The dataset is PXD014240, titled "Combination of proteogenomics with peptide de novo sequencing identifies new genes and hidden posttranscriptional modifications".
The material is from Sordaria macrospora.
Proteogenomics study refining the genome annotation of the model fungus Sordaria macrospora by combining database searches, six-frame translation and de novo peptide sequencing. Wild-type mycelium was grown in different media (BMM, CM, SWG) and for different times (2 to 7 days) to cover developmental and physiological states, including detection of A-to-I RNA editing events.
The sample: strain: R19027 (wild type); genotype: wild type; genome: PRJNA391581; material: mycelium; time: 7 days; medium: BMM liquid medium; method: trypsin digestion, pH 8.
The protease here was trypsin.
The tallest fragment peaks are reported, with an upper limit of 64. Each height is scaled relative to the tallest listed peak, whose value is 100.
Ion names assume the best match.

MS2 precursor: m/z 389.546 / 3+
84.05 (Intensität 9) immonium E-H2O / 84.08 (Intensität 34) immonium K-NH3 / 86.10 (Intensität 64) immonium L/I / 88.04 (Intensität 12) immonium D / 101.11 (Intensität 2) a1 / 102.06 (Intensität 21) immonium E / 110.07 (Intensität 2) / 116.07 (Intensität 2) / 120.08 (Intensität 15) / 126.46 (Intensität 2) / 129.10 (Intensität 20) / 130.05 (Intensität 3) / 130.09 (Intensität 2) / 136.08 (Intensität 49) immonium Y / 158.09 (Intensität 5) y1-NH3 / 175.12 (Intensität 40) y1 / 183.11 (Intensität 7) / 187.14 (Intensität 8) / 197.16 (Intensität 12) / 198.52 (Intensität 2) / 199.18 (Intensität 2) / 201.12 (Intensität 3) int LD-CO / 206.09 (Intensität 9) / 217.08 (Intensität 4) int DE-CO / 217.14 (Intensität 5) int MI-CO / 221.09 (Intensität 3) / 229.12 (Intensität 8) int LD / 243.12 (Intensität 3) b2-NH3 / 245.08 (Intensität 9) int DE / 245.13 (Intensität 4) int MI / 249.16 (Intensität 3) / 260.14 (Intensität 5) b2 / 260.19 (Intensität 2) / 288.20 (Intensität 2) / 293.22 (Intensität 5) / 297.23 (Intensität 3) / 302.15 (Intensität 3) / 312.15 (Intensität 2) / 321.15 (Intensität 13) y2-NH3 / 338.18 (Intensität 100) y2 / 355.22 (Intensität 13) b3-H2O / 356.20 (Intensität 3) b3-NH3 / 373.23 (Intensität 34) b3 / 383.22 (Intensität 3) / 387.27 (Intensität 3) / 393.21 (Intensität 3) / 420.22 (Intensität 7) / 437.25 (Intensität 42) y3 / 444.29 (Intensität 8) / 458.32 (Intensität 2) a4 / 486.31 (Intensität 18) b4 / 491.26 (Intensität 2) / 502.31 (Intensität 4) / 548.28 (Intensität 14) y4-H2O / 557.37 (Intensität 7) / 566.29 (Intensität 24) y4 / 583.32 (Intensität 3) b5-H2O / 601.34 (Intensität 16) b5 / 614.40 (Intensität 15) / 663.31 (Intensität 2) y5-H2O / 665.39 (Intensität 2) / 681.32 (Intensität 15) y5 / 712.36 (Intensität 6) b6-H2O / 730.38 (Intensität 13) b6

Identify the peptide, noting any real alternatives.
  KMILDEVYR, 99%